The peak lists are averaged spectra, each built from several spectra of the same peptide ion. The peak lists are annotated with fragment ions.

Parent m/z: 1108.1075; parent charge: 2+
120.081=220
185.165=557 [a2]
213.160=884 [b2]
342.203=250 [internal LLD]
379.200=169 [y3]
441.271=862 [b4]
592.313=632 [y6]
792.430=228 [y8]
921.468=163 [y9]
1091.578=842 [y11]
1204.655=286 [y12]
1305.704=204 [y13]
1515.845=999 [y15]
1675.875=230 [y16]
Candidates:
1. VLLDVC[+57.0215]PLTLGIETVGGVMTK (0.99)
Modifications: carbamidomethylation on C6 | Formula: C98H171N23O30S2 | Monoisotopic mass: 2214.2004 Da | Bond coverage: 11 of 20 | Protein match: Endoplasmic reticulum chaperone BiP (HSPA5, P11021) | Position in protein: 415-435 | Order taken from the database: V1-L2, L3-D4, P7-L8, G11-I12, T14-V15, G16-V18, M19-K21

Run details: Origin (species): Homo sapiens. Which fragmentation method? HCD.